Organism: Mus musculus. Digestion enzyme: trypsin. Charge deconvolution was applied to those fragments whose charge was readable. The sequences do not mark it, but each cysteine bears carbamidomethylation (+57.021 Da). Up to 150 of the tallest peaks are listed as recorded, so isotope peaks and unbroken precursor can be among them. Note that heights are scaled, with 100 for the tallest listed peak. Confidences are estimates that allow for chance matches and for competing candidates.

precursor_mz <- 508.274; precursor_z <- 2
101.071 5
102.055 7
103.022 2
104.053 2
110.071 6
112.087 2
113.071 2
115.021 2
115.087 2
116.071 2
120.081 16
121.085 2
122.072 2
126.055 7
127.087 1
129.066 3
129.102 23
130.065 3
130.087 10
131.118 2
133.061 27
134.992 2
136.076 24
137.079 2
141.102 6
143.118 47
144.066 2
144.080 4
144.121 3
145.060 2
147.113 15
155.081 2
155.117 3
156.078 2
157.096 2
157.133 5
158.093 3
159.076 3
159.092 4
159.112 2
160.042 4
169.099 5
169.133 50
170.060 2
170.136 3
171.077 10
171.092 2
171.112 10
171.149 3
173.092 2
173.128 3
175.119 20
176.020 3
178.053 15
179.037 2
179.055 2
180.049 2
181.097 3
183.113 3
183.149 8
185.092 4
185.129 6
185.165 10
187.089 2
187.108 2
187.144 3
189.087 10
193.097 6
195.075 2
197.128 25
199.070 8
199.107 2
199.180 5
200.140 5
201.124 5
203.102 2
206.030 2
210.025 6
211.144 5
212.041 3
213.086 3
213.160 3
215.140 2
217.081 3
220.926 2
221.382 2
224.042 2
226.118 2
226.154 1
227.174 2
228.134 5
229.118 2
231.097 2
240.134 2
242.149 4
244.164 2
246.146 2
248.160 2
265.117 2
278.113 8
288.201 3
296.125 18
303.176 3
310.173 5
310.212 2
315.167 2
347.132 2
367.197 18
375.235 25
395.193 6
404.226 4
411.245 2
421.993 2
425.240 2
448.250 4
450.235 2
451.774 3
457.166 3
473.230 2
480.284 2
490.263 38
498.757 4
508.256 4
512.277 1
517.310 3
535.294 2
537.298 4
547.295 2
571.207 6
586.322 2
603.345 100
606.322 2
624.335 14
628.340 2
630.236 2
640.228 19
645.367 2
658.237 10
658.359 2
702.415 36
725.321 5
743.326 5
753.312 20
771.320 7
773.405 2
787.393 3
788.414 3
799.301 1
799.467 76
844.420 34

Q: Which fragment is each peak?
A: 175.12 y1 +R | 288.20 y2 +I | 375.24 y3 +S | 490.26 y4 +D | 603.35 y5 +L | 702.42 y6 +V | 799.47 y7 +P | 217.08 b2 +ES | 158.09 y1-NH3 | 473.23 y4-NH3 | 586.32 y5-NH3 | 199.07 b2-H2O | 296.13 b3-H2O | 395.19 b4-H2O | 102.06 a1 | 189.09 a2 | 310.21 internal PVL | 425.24 internal PVLD | 112.09 immonium R-NH3

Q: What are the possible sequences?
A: ESPVLDSIR
Estimated probability: 99%

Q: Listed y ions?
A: y1, y2, y3, y4, y5, y6 and y7.

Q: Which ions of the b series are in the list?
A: b2.

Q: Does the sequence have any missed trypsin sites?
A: None.

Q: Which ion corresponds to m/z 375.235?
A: That's y3 at m/z 375.235, in other words the last 3 residues (SIR), charge 1+.